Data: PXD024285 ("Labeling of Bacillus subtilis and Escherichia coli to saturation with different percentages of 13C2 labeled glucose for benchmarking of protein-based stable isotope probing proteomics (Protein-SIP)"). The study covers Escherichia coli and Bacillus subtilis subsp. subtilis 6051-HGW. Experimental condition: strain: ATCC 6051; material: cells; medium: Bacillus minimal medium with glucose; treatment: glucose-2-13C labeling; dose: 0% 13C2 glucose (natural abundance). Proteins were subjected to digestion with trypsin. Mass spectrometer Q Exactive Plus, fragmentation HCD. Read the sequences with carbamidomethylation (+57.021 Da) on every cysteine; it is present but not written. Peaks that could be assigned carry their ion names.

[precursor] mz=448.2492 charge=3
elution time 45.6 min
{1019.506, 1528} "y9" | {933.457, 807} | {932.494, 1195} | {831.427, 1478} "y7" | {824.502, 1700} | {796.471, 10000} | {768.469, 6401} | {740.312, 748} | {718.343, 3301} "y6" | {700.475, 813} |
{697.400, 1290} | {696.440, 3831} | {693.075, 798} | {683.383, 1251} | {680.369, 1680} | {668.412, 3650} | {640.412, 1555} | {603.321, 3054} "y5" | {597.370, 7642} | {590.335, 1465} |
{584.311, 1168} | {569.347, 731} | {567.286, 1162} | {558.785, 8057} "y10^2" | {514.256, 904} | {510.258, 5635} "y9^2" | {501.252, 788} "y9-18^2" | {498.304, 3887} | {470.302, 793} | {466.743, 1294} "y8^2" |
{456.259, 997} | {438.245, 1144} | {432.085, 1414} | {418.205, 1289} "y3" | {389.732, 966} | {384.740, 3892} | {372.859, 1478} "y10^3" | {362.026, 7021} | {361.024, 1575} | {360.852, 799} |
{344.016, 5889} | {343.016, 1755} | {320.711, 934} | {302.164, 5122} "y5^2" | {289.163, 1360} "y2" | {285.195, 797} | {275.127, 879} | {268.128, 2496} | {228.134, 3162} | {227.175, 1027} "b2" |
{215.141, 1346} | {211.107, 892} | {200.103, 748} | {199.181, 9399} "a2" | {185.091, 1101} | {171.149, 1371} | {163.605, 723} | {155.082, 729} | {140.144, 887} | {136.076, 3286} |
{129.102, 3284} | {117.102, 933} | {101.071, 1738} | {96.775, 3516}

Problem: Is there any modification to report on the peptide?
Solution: Negative.

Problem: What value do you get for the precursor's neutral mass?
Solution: The m/z less the proton mass (1.00728), all multiplied by 3, is 1341.726 Da.

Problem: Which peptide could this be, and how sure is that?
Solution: ILPSTIDGKENR [0.99]